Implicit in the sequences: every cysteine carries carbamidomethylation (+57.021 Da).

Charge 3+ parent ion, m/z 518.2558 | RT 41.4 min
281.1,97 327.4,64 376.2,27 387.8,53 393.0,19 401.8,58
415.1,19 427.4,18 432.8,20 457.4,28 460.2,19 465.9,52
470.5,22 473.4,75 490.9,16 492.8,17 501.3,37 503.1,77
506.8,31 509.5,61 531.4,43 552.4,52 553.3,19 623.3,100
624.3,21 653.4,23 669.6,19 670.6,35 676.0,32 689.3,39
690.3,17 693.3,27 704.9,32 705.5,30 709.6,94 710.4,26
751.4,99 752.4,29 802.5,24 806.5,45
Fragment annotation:
376.2: y6^2+
401.8: b7^2+
432.8: y7^2+
465.9: b8^2+
501.3: b9^2+
552.4: y4
553.3: y4 isotope
623.3: y5
624.3: y5 isotope
676.0: y11^2+
689.3: b6
690.3: b6 isotope
751.4: y6
752.4: y6 isotope
802.5: b7
Rank 1: AMKDNELQAFEEK, probability 99%
Formula: C66H105N17O24S; Bond coverage: 5 of 12; Observed mass: 1551.746 Da; Order not shown by the fragments: A1-M2, K3-E6, F10-K13

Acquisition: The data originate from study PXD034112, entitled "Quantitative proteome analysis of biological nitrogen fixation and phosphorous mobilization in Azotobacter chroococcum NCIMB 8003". Label-free quantitative proteomics of the free-living diazotroph Azotobacter chroococcum grown under nitrogen-fixing (diazotrophic) and/or phosphorus-mobilizing conditions. Cells were sampled at matched growth and consumption rates to compare proteome changes between conditions. The dataset was later reanalysed to test how statistical methods affect functional enrichment. Experimental condition: organism: Azotobacter chroococcum; strain: NCIMB 8003; material: cells. Digestion protease: trypsin. Tandem mass spectra were obtained on Orbitrap Fusion by means of CID fragmentation. Fragment masses are of low resolution, good to about 0.5 m/z.